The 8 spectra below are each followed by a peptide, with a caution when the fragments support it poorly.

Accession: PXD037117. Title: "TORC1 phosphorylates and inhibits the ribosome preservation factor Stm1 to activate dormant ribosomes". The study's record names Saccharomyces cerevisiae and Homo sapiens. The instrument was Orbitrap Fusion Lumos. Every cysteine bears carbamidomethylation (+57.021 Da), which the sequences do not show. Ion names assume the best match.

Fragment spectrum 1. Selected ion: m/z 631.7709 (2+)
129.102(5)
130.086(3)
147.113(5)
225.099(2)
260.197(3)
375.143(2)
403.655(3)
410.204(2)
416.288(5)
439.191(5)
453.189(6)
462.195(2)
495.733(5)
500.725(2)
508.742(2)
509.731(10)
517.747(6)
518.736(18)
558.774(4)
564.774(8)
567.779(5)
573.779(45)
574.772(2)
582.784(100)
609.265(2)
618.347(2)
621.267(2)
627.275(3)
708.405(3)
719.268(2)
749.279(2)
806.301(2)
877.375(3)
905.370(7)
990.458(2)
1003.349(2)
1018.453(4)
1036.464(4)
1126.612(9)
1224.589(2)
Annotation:
* 147.113 = y1+ +K
* 260.197 = y2+ +L
* 905.370 = y6+
* 453.189 = y6++
* 1018.453 = y7+ +L
* 509.731 = y7++
* 129.102 = y1-H2O+
* 130.086 = y1-NH3+
* 500.725 = y7-H2O++
Ranked matches: {"DELWS[+79.9663]EYLK": "moderate", "DELWSEY[+79.9663]LK": "very weak"}
The site of the modification is ambiguous.

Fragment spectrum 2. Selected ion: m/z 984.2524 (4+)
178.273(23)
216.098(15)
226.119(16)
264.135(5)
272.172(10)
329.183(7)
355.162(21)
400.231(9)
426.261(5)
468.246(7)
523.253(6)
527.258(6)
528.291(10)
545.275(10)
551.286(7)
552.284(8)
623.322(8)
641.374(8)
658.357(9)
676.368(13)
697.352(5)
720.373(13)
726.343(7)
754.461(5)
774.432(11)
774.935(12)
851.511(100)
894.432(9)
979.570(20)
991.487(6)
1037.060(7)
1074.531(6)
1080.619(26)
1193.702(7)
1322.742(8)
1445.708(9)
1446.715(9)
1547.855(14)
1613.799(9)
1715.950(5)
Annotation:
* 272.172 = y2+ +PR
* 400.231 = y3+ +Q
* 528.291 = y4+ +Q
* 641.374 = y5+ +L
* 754.461 = y6+ +L
* 851.511 = y7+ +P
* 426.261 = y7++
* 979.570 = y8+ +Q
* 1080.619 = y9+ +T
* 1193.702 = y10+ +L
* 1322.742 = y11+ +E
* 1547.855 = y13+ +PQ
* 774.432 = y13++
* 1715.950 = y15+ +PA
* 1037.060 = y18++ +PPY
* 216.098 = b2+ +SQ
* 329.183 = b3+ +L
* 676.368 = b6+ +SFL
* 545.275 = b5-H2O+
* 658.357 = b6-H2O+
* 226.119 = internal-PQ
* 355.162 = internal-PQE
* 468.246 = internal-PQEL
* 523.253 = internal-PAPQE
* 552.284 = internal-PPPPY
* 623.322 = internal-PPPYPA
* 697.352 = internal-PQELTQ
* 774.935 = y13++ iso1
Ranked matches: {"SQLSFLPTEAQAQVS[+79.9663]PPPPYPAPQELTQPLLQQPR": "strong"}
Matched intensity: 78%
Bonds covered: 16 of 34

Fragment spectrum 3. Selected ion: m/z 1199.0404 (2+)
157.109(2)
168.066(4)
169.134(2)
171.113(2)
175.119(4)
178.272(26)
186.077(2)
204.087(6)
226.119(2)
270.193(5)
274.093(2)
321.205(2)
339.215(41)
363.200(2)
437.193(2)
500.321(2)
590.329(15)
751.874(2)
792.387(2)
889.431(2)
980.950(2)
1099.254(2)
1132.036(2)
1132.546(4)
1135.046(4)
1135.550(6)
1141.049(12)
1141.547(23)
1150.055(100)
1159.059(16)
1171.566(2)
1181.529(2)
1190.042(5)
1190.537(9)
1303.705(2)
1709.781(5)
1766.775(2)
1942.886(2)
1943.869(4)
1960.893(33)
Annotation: no assignments
Ranked matches: no confident match

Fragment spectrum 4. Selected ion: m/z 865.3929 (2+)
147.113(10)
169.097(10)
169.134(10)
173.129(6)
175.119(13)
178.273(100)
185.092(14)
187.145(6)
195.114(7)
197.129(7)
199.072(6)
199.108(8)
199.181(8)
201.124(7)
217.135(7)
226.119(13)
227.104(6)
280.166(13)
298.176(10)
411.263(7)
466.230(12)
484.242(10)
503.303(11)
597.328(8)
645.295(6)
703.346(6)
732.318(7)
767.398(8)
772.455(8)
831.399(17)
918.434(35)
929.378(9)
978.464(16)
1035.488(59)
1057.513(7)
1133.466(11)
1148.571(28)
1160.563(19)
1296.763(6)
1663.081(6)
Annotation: no assignments
Ranked matches: none found

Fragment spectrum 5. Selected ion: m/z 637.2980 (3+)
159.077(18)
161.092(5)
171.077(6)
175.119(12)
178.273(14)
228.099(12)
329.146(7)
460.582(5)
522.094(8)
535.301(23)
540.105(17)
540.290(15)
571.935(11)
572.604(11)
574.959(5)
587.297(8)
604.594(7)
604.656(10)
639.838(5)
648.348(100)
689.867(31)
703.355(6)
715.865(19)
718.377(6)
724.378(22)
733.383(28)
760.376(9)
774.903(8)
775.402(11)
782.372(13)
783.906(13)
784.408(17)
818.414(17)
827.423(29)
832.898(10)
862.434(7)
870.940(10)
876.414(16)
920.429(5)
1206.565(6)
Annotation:
* 175.119 = y1+ +R
* 587.297 = y4+ +PWE
* 535.301 = y8++
* 648.348 = y10++ +PE
* 782.372 = y12++ +ST[+79.9663]
* 832.898 = y13++ +T
* 876.414 = y14++ +S
* 159.077 = b2+ +AS
* 639.838 = y10-NH3++
* 689.867 = y11-H3PO4++
* 733.383 = y12-H3PO4++
* 783.906 = y13-H3PO4++
* 827.423 = y14-H3PO4++
* 870.940 = y15-H3PO4++
* 228.099 = b3-H2O+
* 329.146 = b4-H2O+
* 784.408 = y13-H3PO4++ iso1
Ranked matches: {"ASSTST[+79.9663]PEPTRKPWER": "very strong"}
Matched intensity: 60%
Bonds covered: 7 of 15

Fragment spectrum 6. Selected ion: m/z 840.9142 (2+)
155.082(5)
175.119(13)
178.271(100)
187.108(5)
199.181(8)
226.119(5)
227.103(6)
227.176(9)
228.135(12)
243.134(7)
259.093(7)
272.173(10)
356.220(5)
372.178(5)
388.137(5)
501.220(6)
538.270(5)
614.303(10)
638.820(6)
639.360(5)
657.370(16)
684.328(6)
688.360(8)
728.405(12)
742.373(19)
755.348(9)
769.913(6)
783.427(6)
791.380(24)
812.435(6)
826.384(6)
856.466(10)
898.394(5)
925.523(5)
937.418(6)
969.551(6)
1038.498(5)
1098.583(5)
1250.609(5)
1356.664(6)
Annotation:
* 175.119 = y1+ +R
* 755.348 = y6+
* 826.384 = y7+ +A
* 227.176 = b2+ +LL
* 356.220 = b3+ +E
* 614.303 = b5+ +EE
* 657.370 = y6-H3PO4+
* 728.405 = y7-H3PO4+
* 856.466 = y8-H3PO4+
* 937.418 = y8-NH3+
* 969.551 = y9-H3PO4+
* 1098.583 = y10-H3PO4+
* 199.181 = a2+
* 372.178 = internal-LEE
* 388.137 = internal-EEE
* 501.220 = internal-LEEE
Ranked matches: {"LLEEEIQAPTS[+79.9663]SKR": "weak", "LLEEEIQAPTSS[+79.9663]KR": "very weak", "LLEEEIQAPT[+79.9663]SSKR": "very weak"}
The site of the modification is ambiguous.

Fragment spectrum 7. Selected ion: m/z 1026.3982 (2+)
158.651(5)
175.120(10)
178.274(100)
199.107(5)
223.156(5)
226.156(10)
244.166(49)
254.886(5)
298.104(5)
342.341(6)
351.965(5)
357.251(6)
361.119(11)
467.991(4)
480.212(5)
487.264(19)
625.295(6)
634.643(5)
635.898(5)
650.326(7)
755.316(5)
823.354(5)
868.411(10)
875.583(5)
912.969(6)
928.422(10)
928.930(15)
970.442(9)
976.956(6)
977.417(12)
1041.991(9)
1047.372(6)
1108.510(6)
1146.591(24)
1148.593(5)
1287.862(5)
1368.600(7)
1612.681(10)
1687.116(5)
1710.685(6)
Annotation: no assignments
Ranked matches: unassigned

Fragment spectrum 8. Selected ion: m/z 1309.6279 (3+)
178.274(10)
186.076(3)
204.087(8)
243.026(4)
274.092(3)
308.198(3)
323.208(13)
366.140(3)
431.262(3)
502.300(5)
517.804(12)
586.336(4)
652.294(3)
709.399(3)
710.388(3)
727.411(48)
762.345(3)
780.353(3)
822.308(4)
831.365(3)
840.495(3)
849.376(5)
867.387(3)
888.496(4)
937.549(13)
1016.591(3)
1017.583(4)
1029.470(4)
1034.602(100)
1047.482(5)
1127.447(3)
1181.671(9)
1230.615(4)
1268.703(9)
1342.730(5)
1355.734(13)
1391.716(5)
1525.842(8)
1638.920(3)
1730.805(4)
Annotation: no assignments
Ranked matches: no confident match